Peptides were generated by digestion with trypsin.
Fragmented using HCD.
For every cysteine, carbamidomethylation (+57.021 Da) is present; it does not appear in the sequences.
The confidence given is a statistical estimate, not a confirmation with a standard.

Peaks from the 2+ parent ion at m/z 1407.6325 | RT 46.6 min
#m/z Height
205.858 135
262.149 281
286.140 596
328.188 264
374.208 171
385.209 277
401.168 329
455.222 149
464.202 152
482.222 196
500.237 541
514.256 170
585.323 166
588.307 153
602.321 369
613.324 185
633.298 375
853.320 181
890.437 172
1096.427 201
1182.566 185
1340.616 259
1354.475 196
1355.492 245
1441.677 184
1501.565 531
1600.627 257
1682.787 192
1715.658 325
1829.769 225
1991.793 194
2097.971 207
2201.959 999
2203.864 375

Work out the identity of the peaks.
mz,ion
464.202,y4
853.320,y7 +EME
1096.427,y9 +NE
1354.475,y11 +EE
1501.565,y12 +F
1600.627,y13 +V
1715.658,y14 +D
1991.793,y16 +YL
2201.959,y18 +PL
286.140,b3 +GDL
385.209,b4 +V
500.237,b5 +D
613.324,b6 +I
482.222,b5-H2O
585.323,a6
328.188,int DLV
374.208,int PLY
602.321,int PLYLD

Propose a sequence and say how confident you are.
GDLVDIPLYLDVFEENEEMEDDSK
Match confidence: 0.99
Other contenders: none close

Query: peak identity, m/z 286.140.
Peak m/z 286.140 -> b3: the first 3 residues (GDL), charge 1+.

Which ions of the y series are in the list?
y4, y7, y9, y11, y12, y13, y14, y16 and y18.